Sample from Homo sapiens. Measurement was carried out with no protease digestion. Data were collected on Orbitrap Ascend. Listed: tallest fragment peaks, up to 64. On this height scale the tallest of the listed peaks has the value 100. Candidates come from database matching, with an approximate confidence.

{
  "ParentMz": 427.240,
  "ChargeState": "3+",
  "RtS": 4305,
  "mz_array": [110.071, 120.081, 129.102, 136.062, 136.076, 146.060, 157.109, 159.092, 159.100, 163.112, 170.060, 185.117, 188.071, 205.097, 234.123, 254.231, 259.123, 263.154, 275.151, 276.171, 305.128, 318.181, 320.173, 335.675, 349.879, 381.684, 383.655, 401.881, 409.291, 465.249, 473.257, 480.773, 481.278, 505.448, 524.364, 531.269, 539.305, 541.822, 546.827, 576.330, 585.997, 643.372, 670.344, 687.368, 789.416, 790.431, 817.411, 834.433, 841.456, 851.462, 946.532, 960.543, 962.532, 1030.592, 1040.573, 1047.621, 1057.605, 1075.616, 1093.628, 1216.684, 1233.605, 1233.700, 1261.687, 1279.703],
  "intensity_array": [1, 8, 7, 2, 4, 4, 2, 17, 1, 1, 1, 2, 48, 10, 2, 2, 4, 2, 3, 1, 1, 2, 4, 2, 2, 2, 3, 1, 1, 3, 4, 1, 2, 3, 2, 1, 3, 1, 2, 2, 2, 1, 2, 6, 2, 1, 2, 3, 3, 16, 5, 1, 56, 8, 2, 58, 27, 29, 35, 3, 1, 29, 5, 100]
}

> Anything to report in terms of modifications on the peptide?
None.

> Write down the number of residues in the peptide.
A total of 9 residues.

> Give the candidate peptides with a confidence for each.
RYPNRFKLW
Confidence: 99%
Not ruled out: none

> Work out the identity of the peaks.
y_1 = 205.10; y_2 = 318.18; y_7 = 960.54; y_7^2+ = 480.77; b_2 = 320.17; b_4 = 531.27; b_5 = 687.37; b_6 = 834.43; b_7 = 962.53; b_8 = 1075.62; b_5-17 = 670.34; b_5-17^2+ = 335.68; b_6-17 = 817.41; b_7-17^2+ = 473.26; b_8-18 = 1057.61; a_8 = 1047.62; precursor = 1279.70; internal PNRFK = 643.37; imm(F) = 120.08; imm(Y) = 136.08; imm(W) = 159.09

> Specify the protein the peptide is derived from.
NADH-cytochrome b5 reductase 1 (CYB5R1, Q9UHQ9), residues 232 to 240.